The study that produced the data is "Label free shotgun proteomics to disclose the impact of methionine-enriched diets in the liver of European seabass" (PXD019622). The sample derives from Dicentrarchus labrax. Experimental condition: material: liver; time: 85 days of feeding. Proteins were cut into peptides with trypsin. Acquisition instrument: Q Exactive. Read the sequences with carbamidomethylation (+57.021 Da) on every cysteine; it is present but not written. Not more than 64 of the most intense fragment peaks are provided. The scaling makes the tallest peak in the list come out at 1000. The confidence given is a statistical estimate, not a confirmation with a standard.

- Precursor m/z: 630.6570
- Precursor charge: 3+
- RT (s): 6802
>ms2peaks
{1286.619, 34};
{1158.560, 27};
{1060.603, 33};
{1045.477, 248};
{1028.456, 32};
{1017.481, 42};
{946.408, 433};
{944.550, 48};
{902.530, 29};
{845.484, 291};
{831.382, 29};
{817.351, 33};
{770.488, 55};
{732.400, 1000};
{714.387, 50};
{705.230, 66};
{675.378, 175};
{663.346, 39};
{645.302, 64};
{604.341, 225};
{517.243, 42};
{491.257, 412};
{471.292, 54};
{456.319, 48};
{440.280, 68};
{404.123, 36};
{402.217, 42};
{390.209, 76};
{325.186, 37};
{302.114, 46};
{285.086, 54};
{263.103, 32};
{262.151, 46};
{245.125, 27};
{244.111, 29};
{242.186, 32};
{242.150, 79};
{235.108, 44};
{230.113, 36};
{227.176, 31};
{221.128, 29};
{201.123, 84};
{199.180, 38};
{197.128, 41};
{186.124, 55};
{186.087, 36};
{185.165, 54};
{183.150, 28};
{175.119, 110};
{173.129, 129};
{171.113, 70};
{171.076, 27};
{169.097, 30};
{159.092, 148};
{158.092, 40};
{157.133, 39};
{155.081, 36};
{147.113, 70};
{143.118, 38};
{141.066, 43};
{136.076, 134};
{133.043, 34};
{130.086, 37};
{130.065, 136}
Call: KICDQWDVLGALTQSR, 99%
Monoisotopic mass: 1888.9465 Da
Precursor error: +1.4 ppm
Bond coverage: 14 of 15
Organism: Dicentrarchus labrax
Observed mass: 1888.949 Da
Specificity: one end was not made by the enzyme
Residues the ladder does not order: K1-I2
Peak annotations:
133.043: Imm-C(cam)
143.118: internal LG-CO
158.092: y1-NH3
159.092: Imm-W
171.113: internal LG
175.119: y1
230.113: internal TQ
242.150: internal LGA
242.186: b2
245.125: y2-NH3
262.151: y2
302.114: internal WD
390.209: y3
402.217: b3
404.123: internal CDQ
491.257: y4
517.243: b4
604.341: y5
645.302: b5
675.378: y6
714.387: y7-H2O
732.400: y7
831.382: b6
845.484: y8
944.550: y9
946.408: b7
1017.481: a8
1028.456: b8-NH3
1045.477: b8
1158.560: b9
1286.619: b11